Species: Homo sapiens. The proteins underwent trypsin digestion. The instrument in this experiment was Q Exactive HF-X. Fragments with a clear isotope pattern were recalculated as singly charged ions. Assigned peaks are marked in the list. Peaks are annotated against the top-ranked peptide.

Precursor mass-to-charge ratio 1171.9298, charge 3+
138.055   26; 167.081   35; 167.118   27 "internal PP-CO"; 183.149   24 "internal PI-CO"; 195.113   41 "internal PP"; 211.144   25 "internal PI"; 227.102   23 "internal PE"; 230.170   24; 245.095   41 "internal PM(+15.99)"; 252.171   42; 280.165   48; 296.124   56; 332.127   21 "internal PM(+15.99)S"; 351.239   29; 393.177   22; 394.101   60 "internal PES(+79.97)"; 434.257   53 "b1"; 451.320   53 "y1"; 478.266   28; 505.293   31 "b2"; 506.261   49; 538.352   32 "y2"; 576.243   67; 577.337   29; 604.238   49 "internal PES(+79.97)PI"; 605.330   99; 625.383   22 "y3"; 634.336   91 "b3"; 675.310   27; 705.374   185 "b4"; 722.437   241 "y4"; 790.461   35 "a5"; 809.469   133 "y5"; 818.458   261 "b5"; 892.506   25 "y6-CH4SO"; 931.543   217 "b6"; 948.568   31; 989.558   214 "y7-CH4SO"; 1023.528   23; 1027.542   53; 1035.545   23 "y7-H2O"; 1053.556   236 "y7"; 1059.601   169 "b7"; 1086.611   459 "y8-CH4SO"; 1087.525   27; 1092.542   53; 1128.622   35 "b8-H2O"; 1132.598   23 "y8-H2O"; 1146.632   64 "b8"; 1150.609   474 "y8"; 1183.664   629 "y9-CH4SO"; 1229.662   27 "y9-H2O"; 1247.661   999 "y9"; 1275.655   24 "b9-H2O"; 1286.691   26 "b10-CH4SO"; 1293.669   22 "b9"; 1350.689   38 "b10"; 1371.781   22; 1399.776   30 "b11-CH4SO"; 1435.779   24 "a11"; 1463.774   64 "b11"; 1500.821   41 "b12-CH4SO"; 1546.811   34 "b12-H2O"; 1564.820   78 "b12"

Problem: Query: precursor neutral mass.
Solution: 3512.768 Da, i.e. (m/z − 1.00728) × 3.

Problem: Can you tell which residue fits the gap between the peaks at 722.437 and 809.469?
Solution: Subtraction gives 87.032, which matches the residue mass of serine (S) (87.032).

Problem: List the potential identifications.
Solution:
1. (+304.21)-EAEALLQSM(+15.99)GLTPES(+79.97)PIVPPPM(+15.99)SPSSK(+304.21): 95%

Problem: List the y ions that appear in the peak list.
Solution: y1, y2, y3, y4, y5, y7, y8 and y9.

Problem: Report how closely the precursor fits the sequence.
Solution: From the calculated m/z, 1171.9300, an error of -0.1 ppm follows.

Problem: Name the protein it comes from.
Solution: Isoform 2B of Cytoplasmic dynein 1 intermediate chain 2 (DYNC1I2, Q13409-2), residues 59 to 85.

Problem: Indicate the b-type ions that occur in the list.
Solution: b1, b2, b3, b4, b5, b6, b7, b8, b9, b10, b11 and b12.